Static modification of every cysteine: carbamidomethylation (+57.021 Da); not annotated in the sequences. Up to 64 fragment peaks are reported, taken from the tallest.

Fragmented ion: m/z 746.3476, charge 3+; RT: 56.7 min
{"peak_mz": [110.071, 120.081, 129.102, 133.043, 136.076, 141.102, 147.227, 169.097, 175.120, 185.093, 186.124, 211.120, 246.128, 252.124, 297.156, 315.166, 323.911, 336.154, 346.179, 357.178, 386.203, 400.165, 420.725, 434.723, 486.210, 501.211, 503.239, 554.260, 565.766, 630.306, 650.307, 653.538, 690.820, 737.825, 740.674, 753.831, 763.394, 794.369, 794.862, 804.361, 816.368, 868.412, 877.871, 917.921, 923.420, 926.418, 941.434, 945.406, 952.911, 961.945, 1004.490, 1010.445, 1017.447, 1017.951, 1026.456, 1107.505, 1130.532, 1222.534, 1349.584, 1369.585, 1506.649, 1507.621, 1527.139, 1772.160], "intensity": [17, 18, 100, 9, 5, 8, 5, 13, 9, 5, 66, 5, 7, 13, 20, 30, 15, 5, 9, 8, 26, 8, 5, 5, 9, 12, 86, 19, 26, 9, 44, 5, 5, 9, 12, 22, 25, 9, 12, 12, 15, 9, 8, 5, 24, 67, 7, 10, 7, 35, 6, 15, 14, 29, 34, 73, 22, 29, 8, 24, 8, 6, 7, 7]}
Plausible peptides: {"GKEAPFTHFDPSCLFPACR": 0.99}
PTMs: only the fixed ones | Calculated mass: 2236.0194 Da | Precursor mass error: +0.7 ppm | Intensity explained: 76% | Source protein: Carbonic anhydrase 3 (Ca3, P16015) | Location: 170-188 | Species: Mus musculus | Residues the ladder does not order: G1-K2, P5-F6, P16-C18
Annotated peaks: 503.239: y4+; 1107.505: y9+; 926.418: y15++; 186.124: b2+; 650.307: y5+; 961.945: y16++; 1026.456: y17++; 315.166: b3+; 1222.534: y10+; 1017.951: y17-NH3++; 386.203: b4+; 565.766: b10++; 763.394: y6+; 923.420: y7+; 1369.585: y11+; 753.831: y12++; 1130.532: b10+; 297.156: b3-H2O+; 554.260: y9++; 120.081: F immonium; 110.071: H immonium; 1010.445: y8+; 1017.447: y17-H2O++; 252.124: y4++; 169.097: b2-NH3+; 740.674: precursor-NH3+++; 804.361: y13++; 501.211: internal THFD; 737.825: b13++; 630.306: internal PFTHF; 175.120: y1+; 133.043: C(cam) immonium; 794.369: b14++; 486.210: y4-NH3+; 1506.649: y12+; 357.178: b7-H2O++; 185.093: b4-NH3++; 434.723: b8++; 917.921: y15-NH3++

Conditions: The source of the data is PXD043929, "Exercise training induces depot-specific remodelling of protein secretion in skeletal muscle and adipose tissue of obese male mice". Species sampled: Mus musculus. Conditions of this sample: material: visceral (epididymal) adipose tissue explant secretome; treatment: exercise training; health: obese; medium: EX-CELL 325 PF CHO serum-free medium. The proteins underwent trypsin digestion.